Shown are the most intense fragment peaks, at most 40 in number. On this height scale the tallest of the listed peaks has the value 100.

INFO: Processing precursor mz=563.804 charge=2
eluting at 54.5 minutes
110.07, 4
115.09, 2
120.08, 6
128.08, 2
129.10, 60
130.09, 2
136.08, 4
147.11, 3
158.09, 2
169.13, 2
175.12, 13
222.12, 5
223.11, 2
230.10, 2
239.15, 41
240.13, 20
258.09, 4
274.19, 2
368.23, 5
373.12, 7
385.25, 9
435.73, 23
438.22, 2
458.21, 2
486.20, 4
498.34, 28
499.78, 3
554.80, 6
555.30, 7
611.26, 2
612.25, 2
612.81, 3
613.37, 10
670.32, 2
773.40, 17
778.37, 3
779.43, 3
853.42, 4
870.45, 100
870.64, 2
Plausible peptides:
- QKPC[Carbamidomethyl]DLPLR	99%
Modified residues: carbamidomethylation on C4
Theoretical neutral mass: 1125.5965 Da
Share of listed intensity explained: 74%
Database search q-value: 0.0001
Taxon: Mus musculus
Measured neutral mass: 1125.593 Da
Residues the ladder does not order: P7-L8
Assignments: y1 = 175.12; y3 = 385.25; y4 = 498.34; y5 = 613.37; y6 = 773.40; y7 = 870.45; y7(2+) = 435.73; y8(2+) = 499.78; y1-NH3 = 158.09; y3-NH3 = 368.23; y7-NH3 = 853.42; b2-H2O = 239.15; b2-NH3 = 240.13; b5-H2O = 611.26; b5-NH3 = 612.25; parent-H2O(2+) = 554.80; parent-NH3(2+) = 555.30; internal PC[Carbamidomethyl]-CO = 230.10; internal PC[Carbamidomethyl] = 258.09; internal PC[Carbamidomethyl]D = 373.12; internal PC[Carbamidomethyl]DL = 486.20

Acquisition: Taxon: Mus musculus. The digesting enzyme was trypsin. MS/MS on Orbitrap Exploris 480, fragmentation by HCD.